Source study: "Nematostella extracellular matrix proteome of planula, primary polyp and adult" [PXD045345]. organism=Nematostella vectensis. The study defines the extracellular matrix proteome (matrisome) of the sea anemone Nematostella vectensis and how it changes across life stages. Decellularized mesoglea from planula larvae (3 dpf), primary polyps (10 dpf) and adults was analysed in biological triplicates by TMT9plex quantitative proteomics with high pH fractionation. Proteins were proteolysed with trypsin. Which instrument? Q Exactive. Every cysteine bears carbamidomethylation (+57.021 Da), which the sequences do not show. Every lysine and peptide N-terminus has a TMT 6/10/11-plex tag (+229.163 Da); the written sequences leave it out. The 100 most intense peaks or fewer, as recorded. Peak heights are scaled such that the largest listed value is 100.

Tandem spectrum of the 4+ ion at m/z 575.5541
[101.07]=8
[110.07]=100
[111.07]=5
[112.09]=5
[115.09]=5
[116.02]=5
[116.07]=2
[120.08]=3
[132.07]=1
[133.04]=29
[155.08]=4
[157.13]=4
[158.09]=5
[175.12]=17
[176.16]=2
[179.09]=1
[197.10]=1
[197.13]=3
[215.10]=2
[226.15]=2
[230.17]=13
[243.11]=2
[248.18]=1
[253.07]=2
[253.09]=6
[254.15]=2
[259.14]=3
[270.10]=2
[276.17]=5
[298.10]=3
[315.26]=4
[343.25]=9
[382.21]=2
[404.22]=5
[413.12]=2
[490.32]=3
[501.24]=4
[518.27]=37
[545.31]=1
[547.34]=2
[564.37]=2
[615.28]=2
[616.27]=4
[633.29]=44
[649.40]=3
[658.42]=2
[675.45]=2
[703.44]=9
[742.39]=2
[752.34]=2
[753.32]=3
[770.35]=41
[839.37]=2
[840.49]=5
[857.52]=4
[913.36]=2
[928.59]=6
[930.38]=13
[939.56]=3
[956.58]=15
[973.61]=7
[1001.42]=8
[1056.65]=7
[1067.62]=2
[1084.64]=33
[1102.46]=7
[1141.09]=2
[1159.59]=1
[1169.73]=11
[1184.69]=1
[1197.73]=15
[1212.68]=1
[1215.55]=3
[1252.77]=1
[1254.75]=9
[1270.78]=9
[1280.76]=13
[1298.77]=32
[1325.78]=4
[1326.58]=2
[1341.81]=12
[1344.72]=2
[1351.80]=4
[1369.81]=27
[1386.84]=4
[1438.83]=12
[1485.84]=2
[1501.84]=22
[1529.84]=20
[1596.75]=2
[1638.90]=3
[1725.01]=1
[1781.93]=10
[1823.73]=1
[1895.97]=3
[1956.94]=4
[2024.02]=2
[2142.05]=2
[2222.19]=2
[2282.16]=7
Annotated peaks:
175.12 y1+ +R
276.17 y2+ +T
404.22 y3+ +Q
518.27 y4+ +N
633.29 y5+ +D
770.35 y6+ +H
930.38 y7+ +C
1001.42 y8+ +A
1102.46 y9+ +T
1215.55 y10+ +L
1596.75 y14+
1956.94 y17+ +FGR
343.25 b1+ +I
490.32 b2+ +F
547.34 b3+ +G
703.44 b4+ +R
857.52 b6+ +PG
956.58 b7+ +V
1084.64 b8+ +Q
1197.73 b9+ +L
1298.77 b10+ +T
1369.81 b11+ +A
1529.84 b12+ +C
1781.93 b14+ +HD
1895.97 b15+ +N
2024.02 b16+ +Q
158.09 y1-NH3+
259.14 y2-NH3+
501.24 y4-NH3+
615.28 y5-H2O+
616.27 y5-NH3+
752.34 y6-H2O+
753.32 y6-NH3+
913.36 y7-NH3+
1326.58 y11-NH3+
840.49 b6-NH3+
939.56 b7-NH3+
1067.62 b8-NH3+
1280.76 b10-H2O+
1351.80 b11-H2O+
315.26 a1+
675.45 a4+
928.59 a7+
1056.65 a8+
1169.73 a9+
1270.78 a10+
1341.81 a11+
1501.84 a12+
155.08 int(PG)
243.11 int(NQ)
253.09 int(HD)
254.15 int(PGV)
270.10 int(CH-CO)
298.10 int(CH)
382.21 int(PGVQ)
413.12 int(CHD)
101.07 immonium Q
110.07 immonium H
112.09 immonium R-NH3
120.08 immonium F
133.04 immonium C(cam)
230.17 whole tag
111.07 immonium H M+1
Possible sequences:
  IFGRPGVQLTACHDNQTR (0.99)
Chemical formula: C95[13C]4H160N31[15N]O29S; Calculated monoisotopic mass: 2298.1854 Da; Matched intensity: 87%; Bond coverage: 16 of 17; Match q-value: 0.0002; Protein: Lethal giant larvae homologue 2 domain-containing protein (NEMVEDRAFT_v1g85009, A7RKR7); Protein positions: 63-80; Order not fixed by the main ion series: P5-G6